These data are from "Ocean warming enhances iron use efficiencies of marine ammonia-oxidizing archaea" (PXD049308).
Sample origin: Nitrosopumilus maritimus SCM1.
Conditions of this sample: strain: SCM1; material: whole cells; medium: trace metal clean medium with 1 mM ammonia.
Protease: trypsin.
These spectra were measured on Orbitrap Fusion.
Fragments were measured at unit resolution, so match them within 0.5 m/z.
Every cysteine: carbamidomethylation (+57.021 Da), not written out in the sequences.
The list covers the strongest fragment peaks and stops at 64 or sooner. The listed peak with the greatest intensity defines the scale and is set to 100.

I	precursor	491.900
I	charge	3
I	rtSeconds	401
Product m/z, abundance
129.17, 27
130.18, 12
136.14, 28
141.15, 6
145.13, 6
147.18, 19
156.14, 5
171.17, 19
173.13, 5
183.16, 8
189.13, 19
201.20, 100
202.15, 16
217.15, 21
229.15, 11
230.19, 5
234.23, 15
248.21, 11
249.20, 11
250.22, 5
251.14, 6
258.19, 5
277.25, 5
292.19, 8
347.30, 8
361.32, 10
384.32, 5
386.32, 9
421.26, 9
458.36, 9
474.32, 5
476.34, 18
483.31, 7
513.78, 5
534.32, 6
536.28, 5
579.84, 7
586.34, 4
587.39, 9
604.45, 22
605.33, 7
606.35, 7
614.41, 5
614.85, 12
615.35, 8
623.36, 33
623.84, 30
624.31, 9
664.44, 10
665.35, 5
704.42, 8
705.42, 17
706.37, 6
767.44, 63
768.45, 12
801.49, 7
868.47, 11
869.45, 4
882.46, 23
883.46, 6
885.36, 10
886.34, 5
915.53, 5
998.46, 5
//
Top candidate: DLSNENHSTDLTK (prob. 0.99)
Mods: none
Molecular formula: C59H96N18O26
Calculated monoisotopic mass: 1472.6743 Da
Share of listed intensity explained: 34%
Backbone bonds with an ion: 9 of 12
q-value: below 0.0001
Organism: Nitrosopumilus maritimus
Order not fixed by the main ion series: D1-L2, N4-E5, S8-T9
Assigned peaks:
mz,ion
129.17,y1-H2O
147.18,y1
201.20,a2
229.15,b2
248.21,y2
361.32,y3
458.36,y8++ or y4-H2O
476.34,y4
513.78,y9-H2O++
579.84,y10++
623.36,y11++
664.44,y6
665.35,y6 13C
801.49,y7
915.53,y8
998.46,b9